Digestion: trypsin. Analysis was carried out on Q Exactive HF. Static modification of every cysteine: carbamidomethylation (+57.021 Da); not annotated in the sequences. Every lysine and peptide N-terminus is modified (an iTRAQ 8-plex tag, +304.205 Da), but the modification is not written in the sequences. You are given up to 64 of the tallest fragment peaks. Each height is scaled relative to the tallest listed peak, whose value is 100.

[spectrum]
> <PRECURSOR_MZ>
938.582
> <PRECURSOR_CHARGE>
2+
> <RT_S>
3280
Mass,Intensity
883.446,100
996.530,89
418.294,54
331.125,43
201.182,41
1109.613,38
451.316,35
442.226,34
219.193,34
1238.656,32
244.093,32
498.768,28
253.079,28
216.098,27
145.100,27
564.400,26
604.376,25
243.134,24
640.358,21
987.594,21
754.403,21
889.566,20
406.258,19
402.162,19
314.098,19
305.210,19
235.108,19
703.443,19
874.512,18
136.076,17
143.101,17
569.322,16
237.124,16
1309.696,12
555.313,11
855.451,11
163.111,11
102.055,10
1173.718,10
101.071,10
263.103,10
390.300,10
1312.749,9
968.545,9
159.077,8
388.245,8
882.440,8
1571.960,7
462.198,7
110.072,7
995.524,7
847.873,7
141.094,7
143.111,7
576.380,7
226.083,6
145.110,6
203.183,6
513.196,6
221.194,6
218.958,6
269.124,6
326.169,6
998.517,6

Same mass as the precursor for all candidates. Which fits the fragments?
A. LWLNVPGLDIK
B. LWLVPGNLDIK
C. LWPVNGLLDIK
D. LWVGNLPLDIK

LWVGNLPLDIK, listed as D. Per candidate, the matched b and y ions number 5 for A, 5 for B, 5 for C and 10 for D.

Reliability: very high
Annotated peaks: 451.32 y1 +K, 564.40 y2 +I, 889.57 y5 +PLD, 1173.72 y8 +GNL, 418.29 b1 +L, 604.38 b2 +W, 703.44 b3 +V, 874.51 b5 +GN, 987.59 b6 +L, 1312.75 b9 +PLD, 390.30 a1, 576.38 a2, 326.17 int PLD, 305.21 whole tag